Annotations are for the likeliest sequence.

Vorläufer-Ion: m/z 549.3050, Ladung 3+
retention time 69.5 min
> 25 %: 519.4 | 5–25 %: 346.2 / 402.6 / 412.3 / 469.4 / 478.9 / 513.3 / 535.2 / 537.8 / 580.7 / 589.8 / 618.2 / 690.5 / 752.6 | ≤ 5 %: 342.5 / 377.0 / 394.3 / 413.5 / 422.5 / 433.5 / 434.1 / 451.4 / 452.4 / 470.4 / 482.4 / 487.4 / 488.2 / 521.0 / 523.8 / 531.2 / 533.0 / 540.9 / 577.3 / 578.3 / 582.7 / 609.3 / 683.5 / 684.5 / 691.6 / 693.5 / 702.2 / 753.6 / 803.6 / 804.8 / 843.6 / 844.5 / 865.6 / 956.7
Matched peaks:
| m/z | ion |
|---|---|
| 412.3 | y4 |
| 469.4 | y5 |
| 683.5 | y7 |
| 342.5 | y7^2+ |
| 843.6 | y8 |
| 422.5 | y8^2+ |
| 478.9 | y9^2+ |
| 577.3 | b3 |
| 690.5 | b4 |
| 803.6 | b5 |
| 618.2 | b9^2+ |
| 451.4 | y5-H2O |
| 580.7 | b8-H2O^2+ |
| 470.4 | y5 isotope |
| 578.3 | b3 isotope |
| 691.6 | b4 isotope |
| 804.8 | b5 isotope |
| 844.5 | y8 isotope |
Candidate sequences:
  [+304.2071]-NTGIIC[+57.0215]TIGPAS[-18.0106]R: 85%
Modifications: a TMTpro tag on the N-terminus, carbamidomethylation on C6 and dehydration on S12 | Chemical formula: C64[13C]7H121N19[15N]2O21S | Monoisotopic mass: 1644.8942 Da | Bonds covered: 6 of 12 | Measured neutral mass: 1644.893 Da

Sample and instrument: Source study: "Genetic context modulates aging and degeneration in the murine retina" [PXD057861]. The sample originates from Mus musculus. Proteolytic enzyme: trypsin. Spectra were recorded on Orbitrap Eclipse using CID fragmentation. Fragment m/z values are accurate only to about 0.5.